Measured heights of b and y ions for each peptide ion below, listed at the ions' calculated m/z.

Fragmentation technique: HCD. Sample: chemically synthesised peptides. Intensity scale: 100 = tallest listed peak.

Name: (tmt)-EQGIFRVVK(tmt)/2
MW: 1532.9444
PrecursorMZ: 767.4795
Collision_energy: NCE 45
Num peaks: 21
359.213 77 b1
365.760 2 y4^2+
376.276 72 y1
439.295 3 y5^2+
475.344 38 y2
480.777 14 b6^2+
487.271 50 b2
524.347 3 y7^2+
530.311 2 b7^2+
544.293 100 b3
574.413 26 y3
588.377 6 y8^2+
657.377 82 b4
730.514 5 y4
804.445 39 b5
877.582 5 y5
960.546 22 b6
1047.688 9 y7
1059.615 7 b7
1158.683 17 b8
1175.746 20 y8

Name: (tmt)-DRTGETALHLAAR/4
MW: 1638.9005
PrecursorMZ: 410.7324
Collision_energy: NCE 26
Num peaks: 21
175.119 12 y1
215.642 4 y4^2+
246.156 7 y2
251.153 5 b2^2+
284.172 26 y5^2+
317.193 66 y3
340.714 1 y6^2+
345.197 2 b1
394.709 3 b5^2+
404.217 22 b9^3+
426.756 3 y8^2+
430.277 100 y4
432.577 1 y12^3+
441.912 3 b10^3+
445.232 7 b6^2+
480.751 42 b7^2+
537.293 92 b8^2+
567.336 12 y5
605.823 14 b9^2+
960.495 4 b7
1073.579 2 b8

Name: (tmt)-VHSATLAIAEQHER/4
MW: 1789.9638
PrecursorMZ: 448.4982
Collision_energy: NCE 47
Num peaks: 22
175.119 52 y1
233.652 67 b2^2+
277.168 57 b3^2+
304.162 25 y2
312.687 34 b4^2+
329.239 100 b1
363.211 34 b5^2+
385.183 2 y6^2+
419.753 6 b6^2+
441.220 25 y3
455.271 1 b7^2+
466.298 52 b2
553.330 13 b3
569.279 20 y4
624.367 11 b4
698.322 12 y5
725.414 12 b5
769.359 27 y6
838.498 2 b6
882.443 6 y7
909.536 2 b7
953.480 5 y8